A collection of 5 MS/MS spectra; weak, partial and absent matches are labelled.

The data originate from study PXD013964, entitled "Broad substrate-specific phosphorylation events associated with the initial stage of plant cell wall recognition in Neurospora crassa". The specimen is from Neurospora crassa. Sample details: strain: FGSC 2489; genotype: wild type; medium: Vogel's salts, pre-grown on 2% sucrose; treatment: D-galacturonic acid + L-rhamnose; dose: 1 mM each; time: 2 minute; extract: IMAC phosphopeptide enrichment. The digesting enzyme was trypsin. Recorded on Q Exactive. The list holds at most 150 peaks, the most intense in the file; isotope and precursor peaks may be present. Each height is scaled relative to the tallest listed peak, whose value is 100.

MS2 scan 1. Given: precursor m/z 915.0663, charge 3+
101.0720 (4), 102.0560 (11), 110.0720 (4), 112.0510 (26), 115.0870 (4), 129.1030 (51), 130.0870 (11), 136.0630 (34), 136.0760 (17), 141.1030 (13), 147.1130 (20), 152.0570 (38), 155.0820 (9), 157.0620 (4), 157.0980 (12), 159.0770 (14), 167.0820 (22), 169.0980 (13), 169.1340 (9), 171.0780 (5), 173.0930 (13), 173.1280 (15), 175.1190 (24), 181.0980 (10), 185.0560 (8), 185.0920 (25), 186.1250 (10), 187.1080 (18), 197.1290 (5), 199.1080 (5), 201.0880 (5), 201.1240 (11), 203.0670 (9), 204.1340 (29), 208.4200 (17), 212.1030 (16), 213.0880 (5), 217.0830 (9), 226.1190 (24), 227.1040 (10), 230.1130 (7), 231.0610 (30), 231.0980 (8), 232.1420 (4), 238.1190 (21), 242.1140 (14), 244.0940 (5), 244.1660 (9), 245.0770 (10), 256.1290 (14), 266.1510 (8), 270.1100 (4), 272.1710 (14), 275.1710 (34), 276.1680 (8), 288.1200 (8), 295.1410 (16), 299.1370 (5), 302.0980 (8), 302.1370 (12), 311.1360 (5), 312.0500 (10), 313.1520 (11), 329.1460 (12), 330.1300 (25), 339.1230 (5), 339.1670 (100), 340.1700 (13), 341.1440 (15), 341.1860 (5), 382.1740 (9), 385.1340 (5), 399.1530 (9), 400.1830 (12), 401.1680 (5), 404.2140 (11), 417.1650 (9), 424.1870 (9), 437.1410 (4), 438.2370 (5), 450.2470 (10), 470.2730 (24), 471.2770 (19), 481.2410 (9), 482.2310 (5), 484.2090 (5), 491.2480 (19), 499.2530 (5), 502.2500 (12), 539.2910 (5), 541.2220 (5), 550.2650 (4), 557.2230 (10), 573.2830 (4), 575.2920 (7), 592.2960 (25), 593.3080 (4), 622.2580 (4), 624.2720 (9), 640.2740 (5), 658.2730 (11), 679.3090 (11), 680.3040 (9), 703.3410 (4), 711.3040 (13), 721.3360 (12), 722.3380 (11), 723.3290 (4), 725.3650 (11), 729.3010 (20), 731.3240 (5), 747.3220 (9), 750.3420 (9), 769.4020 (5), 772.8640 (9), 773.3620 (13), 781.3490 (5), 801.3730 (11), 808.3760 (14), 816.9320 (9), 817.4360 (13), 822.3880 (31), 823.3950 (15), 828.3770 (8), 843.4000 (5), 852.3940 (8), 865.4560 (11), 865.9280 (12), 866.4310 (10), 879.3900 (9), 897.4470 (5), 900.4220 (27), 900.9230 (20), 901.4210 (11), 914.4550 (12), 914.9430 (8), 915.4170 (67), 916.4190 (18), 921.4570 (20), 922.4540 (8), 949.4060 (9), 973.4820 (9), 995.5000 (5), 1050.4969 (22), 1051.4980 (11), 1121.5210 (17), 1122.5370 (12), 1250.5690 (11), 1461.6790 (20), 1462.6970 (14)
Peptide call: DDVSSATAVPSAT(ph)PNEAEVTETSEAGK
Reliability: probable, 95%
Formula: C108H176N29O52P
Matched intensity: 38%
Cleavages seen: 18 of 26
Order not shown by the fragments: S5-A8, P10-T13, P14-N15
Fragment annotation:
  102.0560 imm E
  129.1030 y(1)-H2O
  130.0870 y(1)-NH3
  147.1130 y(1)
  186.1250 y(2)-H2O
  187.1080 y(2)-NH3
  203.0670 a(2)
  204.1340 y(2)
  231.0610 b(2)
  238.1190 internal-PSA-H2O
  256.1290 internal-PSA
  270.1100 internal-SEA-H2O
  275.1710 y(3)
  288.1200 internal-SEA
  302.1370 a(3)
  330.1300 b(3)
  341.1440 internal-PNE
  399.1530 b(4)-H2O
  404.2140 y(4)
  417.1650 b(4)
  437.1410 internal-PSAT(ph)
  491.2480 y(5)
  541.2220 internal-PNEAE
  557.2230 b(6)-H2O
  592.2960 y(6)
  658.2730 b(7)-H2O
  721.3360 y(7)
  722.3380 y(7) M+1
  729.3010 b(8)-H2O
  747.3220 b(8)
  772.8640 y(15)-H3PO4++
  773.3620 y(15)-H3PO4++ M+1
  808.3760 y(16)-H3PO4++
  822.3880 y(8)
  823.3950 y(8) M+1
  828.3770 b(9)-H2O
  900.4220 y(18)-H3PO4++
  900.9230 y(18)-H3PO4++ M+1
  901.4210 y(18)-H3PO4++ M+2
  921.4570 y(9)
  922.4540 y(9) M+1
  949.4060 y(18)++
  1050.4969 y(10)
  1051.4980 y(10) M+1
  1121.5210 y(11)
  1250.5690 y(12)
  1461.6790 y(14)

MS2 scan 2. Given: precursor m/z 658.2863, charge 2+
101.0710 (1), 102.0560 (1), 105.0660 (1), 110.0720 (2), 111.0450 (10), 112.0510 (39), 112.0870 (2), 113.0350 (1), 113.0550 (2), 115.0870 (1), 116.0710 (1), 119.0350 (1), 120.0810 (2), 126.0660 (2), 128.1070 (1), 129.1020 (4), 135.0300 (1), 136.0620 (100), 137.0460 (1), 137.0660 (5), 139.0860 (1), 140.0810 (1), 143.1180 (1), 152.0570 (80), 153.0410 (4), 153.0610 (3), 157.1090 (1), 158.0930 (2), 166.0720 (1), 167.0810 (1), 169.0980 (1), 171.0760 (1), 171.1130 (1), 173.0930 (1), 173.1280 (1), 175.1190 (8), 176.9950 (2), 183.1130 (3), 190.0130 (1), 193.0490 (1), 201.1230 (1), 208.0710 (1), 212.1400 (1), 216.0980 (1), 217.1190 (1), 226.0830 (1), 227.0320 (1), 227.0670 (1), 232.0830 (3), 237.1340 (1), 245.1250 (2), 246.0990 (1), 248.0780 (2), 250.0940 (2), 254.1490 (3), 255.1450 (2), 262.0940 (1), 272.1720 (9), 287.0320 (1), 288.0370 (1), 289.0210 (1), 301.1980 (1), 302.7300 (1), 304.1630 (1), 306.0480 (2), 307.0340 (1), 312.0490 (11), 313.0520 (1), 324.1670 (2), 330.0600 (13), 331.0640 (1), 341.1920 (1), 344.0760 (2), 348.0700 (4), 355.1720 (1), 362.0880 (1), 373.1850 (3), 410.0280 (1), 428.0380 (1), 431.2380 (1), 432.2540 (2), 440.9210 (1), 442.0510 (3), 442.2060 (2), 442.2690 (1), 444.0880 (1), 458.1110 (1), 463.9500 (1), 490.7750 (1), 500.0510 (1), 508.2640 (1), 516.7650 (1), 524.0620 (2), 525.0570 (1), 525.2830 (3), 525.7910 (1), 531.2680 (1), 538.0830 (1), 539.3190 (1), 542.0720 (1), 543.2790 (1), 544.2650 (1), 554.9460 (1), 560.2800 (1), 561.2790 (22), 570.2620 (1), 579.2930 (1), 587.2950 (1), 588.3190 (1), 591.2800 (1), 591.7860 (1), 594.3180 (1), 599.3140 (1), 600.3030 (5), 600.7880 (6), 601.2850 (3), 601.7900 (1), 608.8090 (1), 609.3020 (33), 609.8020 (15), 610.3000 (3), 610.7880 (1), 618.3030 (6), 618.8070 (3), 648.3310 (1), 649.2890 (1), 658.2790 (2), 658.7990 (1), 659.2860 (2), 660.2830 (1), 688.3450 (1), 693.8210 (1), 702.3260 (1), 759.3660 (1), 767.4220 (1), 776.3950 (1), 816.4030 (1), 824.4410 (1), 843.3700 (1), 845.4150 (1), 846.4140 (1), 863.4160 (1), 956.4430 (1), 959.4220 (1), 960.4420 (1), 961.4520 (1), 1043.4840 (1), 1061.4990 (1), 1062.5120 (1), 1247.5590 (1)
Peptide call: RTDS(ph)QSEGISR
Reliability: favoured, 65%
Runners-up: RTDSQS(ph)EGISR, outside chance, 20%
Same sequence; the site is what is uncertain.
Fragment annotation for the leading candidate:
  101.0710 imm Q
  102.0560 imm E
  112.0870 imm R-NH3
  157.1090 y(1)-H2O
  158.0930 y(1)-NH3
  175.1190 y(1)
  245.1250 y(2)-NH3
  355.1720 b(3)-H2O
  373.1850 b(3)
  432.2540 y(4)
  442.2060 b(4)-H3PO4
  543.2790 y(5)-H2O
  544.2650 y(5)-NH3
  570.2620 b(5)-H3PO4
  609.3020 p-H3PO4++
  609.8020 p-H3PO4++ M+1
  610.3000 p-H3PO4++ M+2
  648.3310 y(6)
  649.2890 p-H2O++
  759.3660 y(7)-NH3
  776.3950 y(7)
  843.3700 b(8)-H3PO4
  845.4150 y(8)-H3PO4
  846.4140 y(8)-H3PO4 M+1
  956.4430 b(9)-H3PO4
  960.4420 y(9)-H3PO4
  961.4520 y(9)-H3PO4 M+1
  1043.4840 b(10)-H3PO4
  1061.4990 y(10)-H3PO4

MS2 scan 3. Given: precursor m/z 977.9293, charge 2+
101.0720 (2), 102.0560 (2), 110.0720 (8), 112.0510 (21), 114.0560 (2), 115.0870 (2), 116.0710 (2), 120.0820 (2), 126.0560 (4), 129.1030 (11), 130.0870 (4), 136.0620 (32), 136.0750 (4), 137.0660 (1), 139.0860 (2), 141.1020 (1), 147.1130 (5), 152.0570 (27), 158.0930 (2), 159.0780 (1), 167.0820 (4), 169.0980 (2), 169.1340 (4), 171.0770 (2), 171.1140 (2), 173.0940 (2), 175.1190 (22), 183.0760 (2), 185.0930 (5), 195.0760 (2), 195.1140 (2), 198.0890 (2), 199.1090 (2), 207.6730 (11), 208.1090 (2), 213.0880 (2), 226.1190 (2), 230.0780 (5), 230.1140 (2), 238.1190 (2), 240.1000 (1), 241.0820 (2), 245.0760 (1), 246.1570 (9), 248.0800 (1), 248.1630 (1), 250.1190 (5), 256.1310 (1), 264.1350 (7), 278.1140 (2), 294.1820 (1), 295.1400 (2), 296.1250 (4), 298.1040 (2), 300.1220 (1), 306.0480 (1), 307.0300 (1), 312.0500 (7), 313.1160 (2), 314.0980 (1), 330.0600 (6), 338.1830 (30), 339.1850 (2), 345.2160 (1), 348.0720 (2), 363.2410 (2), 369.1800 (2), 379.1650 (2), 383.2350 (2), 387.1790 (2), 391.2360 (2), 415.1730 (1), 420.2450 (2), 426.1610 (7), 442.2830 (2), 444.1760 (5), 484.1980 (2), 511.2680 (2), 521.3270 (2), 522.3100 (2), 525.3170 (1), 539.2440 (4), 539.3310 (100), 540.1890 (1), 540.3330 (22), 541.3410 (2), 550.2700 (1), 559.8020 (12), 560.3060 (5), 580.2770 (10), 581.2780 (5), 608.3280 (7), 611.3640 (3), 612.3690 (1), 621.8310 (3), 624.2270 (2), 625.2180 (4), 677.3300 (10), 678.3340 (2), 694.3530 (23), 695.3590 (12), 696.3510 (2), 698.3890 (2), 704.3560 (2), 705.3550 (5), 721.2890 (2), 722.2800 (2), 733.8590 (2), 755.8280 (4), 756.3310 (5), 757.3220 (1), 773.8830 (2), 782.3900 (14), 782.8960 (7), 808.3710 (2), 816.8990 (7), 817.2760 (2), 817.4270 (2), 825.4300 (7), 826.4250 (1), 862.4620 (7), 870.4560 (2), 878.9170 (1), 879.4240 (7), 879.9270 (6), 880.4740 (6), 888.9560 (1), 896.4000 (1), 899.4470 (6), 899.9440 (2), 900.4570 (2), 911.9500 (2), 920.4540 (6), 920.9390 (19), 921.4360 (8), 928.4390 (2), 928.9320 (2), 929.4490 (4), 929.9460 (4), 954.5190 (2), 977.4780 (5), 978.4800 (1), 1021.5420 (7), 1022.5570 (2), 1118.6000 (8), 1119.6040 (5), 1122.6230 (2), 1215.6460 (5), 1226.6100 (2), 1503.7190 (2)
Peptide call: (ac)-ADNTES(ph)PPPVGNDPPVAR
Reliability: secure, 98%
Formula: C79H124N23O33P
Matched intensity: 33%
Cleavages seen: 10 of 17
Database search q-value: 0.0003
Order not shown by the fragments: D2-T4, E5-S6, P9-V10, G11-D13, P15-V16
Fragment annotation:
  102.0560 imm E
  114.0560 b(1)
  158.0930 y(1)-NH3
  175.1190 y(1)
  246.1570 y(2)
  294.1820 internal-PPV
  391.2360 internal-PPPV
  426.1610 b(4)-H2O
  442.2830 y(4)
  444.1760 b(4)
  511.2680 y(10)++
  522.3100 y(5)-NH3
  539.3310 y(5)
  540.3330 y(5) M+1
  541.3410 y(5) M+2
  559.8020 y(11)++
  560.3060 y(11)++ M+1
  580.2770 internal-PPVGND
  581.2780 internal-PPVGND M+1
  608.3280 y(12)++
  825.4300 y(8)
  1021.5420 y(10)
  1118.6000 y(11)
  1119.6040 y(11) M+1
  1215.6460 y(12)

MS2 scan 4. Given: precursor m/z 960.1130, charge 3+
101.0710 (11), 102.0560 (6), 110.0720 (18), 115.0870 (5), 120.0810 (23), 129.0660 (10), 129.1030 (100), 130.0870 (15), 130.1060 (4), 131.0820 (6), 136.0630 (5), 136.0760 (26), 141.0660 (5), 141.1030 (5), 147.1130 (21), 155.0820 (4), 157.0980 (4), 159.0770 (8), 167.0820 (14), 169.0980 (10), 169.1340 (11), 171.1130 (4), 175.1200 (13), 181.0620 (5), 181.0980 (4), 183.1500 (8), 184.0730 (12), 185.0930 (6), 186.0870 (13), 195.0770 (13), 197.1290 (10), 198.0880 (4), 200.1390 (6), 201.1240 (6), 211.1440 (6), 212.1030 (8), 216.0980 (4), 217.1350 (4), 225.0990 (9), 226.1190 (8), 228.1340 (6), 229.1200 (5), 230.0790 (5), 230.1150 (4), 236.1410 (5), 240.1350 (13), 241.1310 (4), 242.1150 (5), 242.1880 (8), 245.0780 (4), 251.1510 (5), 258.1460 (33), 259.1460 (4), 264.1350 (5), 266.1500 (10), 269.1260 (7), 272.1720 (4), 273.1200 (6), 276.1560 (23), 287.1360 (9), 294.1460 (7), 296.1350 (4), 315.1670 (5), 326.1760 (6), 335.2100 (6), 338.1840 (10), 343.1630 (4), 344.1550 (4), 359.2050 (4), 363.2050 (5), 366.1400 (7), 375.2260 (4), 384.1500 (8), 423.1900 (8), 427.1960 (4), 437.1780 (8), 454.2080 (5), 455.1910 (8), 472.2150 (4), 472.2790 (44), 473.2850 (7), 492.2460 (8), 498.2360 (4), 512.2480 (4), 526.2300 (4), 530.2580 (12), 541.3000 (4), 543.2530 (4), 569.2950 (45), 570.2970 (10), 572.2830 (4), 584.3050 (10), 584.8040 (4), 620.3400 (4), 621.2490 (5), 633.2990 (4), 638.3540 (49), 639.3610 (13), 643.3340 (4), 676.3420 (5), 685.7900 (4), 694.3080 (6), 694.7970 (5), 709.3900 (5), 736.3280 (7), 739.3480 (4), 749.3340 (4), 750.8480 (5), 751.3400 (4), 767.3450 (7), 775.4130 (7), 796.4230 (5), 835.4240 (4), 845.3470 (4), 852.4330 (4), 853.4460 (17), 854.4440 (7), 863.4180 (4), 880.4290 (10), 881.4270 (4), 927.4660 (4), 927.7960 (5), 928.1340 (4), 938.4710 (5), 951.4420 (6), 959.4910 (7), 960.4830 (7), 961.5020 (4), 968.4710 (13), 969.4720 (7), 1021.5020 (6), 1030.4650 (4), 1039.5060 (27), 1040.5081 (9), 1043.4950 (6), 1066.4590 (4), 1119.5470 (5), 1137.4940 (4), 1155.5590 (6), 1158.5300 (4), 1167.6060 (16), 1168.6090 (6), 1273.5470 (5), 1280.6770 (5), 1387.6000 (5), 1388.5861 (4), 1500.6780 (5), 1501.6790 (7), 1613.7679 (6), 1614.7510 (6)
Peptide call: GAGTNAASHLYDDNLLKADGSAPS(ph)PVEK
Reliability: secure, 99%
Formula: C119H189N34O47P
Matched intensity: 67%
Cleavages seen: 20 of 27
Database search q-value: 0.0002
Order not shown by the fragments: G1-A2, N5-A6, S8-H9, D19-A22, P23-S24
Fragment annotation:
  101.0710 a(2)
  102.0560 imm E
  110.0720 imm H
  129.0660 b(2)
  129.1030 y(1)-H2O
  130.0870 y(1)-NH3
  130.1060 y(1)-H2O M+1
  131.0820 internal-GT-CO
  136.0760 imm Y
  141.0660 internal-GT-H2O
  141.1030 internal-AP-CO
  147.1130 y(1)
  159.0770 internal-GT
  169.0980 internal-AP
  169.1340 internal-PV-CO
  186.0870 b(3)
  197.1290 internal-PV
  198.0880 internal-TN-H2O
  200.1390 internal-KA
  201.1240 internal-VE-CO
  212.1030 internal-AGT-H2O
  216.0980 internal-TN
  225.0990 internal-SH
  228.1340 y(4)-NH3++
  229.1200 internal-VE
  230.0790 internal-DN
  230.1150 internal-AGT
  242.1880 internal-LK
  251.1510 internal-HL
  258.1460 y(2)-H2O
  269.1260 b(4)-H2O
  273.1200 internal-GTN
  276.1560 y(2)
  287.1360 b(4)
  296.1350 internal-ASH
  315.1670 internal-KAD
  338.1840 internal-SHL
  343.1630 internal-DNL
  344.1550 internal-AGTN
  375.2260 y(3)
  384.1500 b(5)-NH3
  454.2080 b(6)-H2O
  455.1910 b(6)-NH3
  472.2150 b(6)
  472.2790 y(4)
  473.2850 y(4) M+1
  526.2300 b(7)-NH3
  541.3000 y(5)-H3PO4
  543.2530 b(7)
  584.3050 y(12)-H3PO4++
  584.8040 y(12)-H3PO4++ M+1
  633.2990 y(12)++
  638.3540 y(6)-H3PO4
  639.3610 y(6)-H3PO4 M+1
  685.7900 b(14)-NH3++
  694.3080 b(14)++
  709.3900 y(7)-H3PO4
  736.3280 y(6)
  739.3480 a(9)
  749.3340 b(9)-H2O
  750.8480 b(15)++
  767.3450 b(9)
  796.4230 y(8)-H3PO4
  852.4330 a(10)
  853.4460 y(9)-H3PO4
  854.4440 y(9)-H3PO4 M+1
  863.4180 b(10)-NH3
  880.4290 b(10)
  881.4270 b(10) M+1
  927.4660 p-H3PO4+++
  927.7960 p-H3PO4+++ M+1
  928.1340 p-H3PO4+++ M+2
  968.4710 y(10)-H3PO4
  969.4720 y(10)-H3PO4 M+1
  1039.5060 y(11)-H3PO4
  1040.5081 y(11)-H3PO4 M+1
  1043.4950 b(11)
  1066.4590 y(10)
  1119.5470 y(21)-H3PO4++
  1137.4940 y(11)
  1158.5300 b(12)
  1167.6060 y(12)-H3PO4
  1168.6090 y(12)-H3PO4 M+1
  1273.5470 b(13)
  1280.6770 y(13)-H3PO4
  1387.6000 b(14)
  1500.6780 b(15)
  1501.6790 b(15) M+1
  1613.7679 b(16)

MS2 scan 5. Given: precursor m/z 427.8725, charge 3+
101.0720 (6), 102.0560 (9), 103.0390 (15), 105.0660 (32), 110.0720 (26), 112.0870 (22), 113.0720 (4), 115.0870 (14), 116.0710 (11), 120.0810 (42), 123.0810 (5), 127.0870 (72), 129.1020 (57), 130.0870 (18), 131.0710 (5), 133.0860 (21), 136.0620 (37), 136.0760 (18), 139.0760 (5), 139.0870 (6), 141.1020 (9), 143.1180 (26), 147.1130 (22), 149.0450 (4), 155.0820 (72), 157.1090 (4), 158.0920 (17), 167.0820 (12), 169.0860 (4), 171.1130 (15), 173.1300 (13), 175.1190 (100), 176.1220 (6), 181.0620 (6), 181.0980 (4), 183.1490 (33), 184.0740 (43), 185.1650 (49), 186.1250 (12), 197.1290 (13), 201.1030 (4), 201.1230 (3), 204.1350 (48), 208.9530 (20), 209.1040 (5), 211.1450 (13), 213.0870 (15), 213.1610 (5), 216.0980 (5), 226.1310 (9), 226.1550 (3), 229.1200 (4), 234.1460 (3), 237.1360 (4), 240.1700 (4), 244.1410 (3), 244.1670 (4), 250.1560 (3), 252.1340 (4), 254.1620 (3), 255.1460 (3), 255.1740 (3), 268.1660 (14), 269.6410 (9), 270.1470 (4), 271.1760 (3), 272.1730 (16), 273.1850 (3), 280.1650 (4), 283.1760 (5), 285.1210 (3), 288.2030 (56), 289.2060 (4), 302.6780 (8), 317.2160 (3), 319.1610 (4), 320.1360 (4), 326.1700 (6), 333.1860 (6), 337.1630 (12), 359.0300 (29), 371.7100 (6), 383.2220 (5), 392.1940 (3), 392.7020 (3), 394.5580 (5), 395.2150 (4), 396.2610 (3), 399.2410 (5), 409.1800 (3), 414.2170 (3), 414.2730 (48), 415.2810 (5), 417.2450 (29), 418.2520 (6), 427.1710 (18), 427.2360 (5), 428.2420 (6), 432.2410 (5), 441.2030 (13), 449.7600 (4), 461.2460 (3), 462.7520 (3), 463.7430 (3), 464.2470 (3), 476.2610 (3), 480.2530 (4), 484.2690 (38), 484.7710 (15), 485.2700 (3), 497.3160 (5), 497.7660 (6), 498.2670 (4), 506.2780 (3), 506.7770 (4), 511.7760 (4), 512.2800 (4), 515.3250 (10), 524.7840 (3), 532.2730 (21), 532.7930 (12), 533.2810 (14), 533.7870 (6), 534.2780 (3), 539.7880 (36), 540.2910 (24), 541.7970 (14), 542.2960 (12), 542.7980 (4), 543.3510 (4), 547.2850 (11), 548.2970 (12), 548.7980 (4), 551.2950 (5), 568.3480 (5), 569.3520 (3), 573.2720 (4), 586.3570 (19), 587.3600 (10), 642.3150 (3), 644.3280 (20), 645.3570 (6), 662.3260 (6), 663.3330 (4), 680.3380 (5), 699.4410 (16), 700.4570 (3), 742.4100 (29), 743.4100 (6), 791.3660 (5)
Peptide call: S(ph)QSRPLDELR with an M+1 precursor
Reliability: probable, 90%
Formula: C49H86N17O21P
Matched intensity: 23%
Cleavages seen: 7 of 9
Order not shown by the fragments: S1-S3
Fragment annotation:
  101.0720 imm Q
  102.0560 imm E
  112.0870 imm R-NH3
  157.1090 y(1)-H2O
  158.0920 y(1)-NH3
  175.1190 y(1)
  176.1220 y(1) M+1
  269.6410 b(5)-H3PO4++
  271.1760 y(2)-NH3
  285.1210 b(3)-H3PO4
  288.2030 y(2)
  289.2060 y(2) M+1
  326.1700 internal-PLD
  371.7100 y(6)++
  417.2450 y(3)
  418.2520 y(3) M+1
  449.7600 y(7)++
  484.2690 y(8)-H2O++
  484.7710 y(8)-H2O++ M+1
  485.2700 y(8)-H2O++ M+2
  532.2730 y(4)
  533.2810 y(4) M+1
  548.2970 y(9)-H2O++
  548.7980 y(9)-H2O++ M+1
  645.3570 y(5)
  742.4100 y(6)
  743.4100 y(6) M+1